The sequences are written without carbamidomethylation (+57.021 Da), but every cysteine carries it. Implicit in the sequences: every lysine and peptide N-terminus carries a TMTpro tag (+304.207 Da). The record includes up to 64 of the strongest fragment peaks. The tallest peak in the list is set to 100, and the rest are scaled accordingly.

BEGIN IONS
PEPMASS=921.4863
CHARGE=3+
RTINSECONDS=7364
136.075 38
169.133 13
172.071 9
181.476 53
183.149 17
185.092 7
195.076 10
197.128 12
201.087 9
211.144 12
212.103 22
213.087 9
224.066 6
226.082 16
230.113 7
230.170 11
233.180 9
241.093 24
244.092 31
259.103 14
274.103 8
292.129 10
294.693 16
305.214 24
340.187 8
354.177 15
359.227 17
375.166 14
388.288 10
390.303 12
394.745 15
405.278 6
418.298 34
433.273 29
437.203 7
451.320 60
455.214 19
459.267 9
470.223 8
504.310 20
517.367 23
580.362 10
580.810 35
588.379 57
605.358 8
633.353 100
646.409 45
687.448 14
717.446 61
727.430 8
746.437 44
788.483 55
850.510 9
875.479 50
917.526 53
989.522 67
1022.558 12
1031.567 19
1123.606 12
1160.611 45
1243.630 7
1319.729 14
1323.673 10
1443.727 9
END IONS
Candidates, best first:
1) QAEIENPLEDPVTGDYVHK (confidence 0.99)
Elemental formula: C110[13C]14H194N26[15N]4O40
Monoisotopic mass: 2761.4420 Da
Measured neutral mass: 2761.437 Da
Ion assignments: 451.320 -> y1 | 588.379 -> y2 | 294.693 -> y2(2+) | 687.448 -> y3 | 850.510 -> y4 | 1022.558 -> y6 | 1123.606 -> y7 | 1319.729 -> y9 | 433.273 -> b1 | 504.310 -> b2 | 633.353 -> b3 | 746.437 -> b4 | 875.479 -> b5 | 989.522 -> b6 | 1443.727 -> b10 | 405.278 -> a1 | 605.358 -> a3 | 274.103 -> int(TGD) | 340.187 -> int(PLE) | 455.214 -> int(PLED) | 470.223 -> int(PVTGD) | 136.075 -> immonium Y | 305.214 -> intact tag

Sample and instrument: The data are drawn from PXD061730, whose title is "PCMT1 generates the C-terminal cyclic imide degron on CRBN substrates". The study's record names Homo sapiens and Mus musculus. Recorded for this sample: run type: fraction series; material: hippocampus; tmt channels: wild type and Crbn knockout mice (4 each); fraction: 4. Digestion was done with trypsin. The fragmentation method was HCD, and the measurements were made on Orbitrap Eclipse.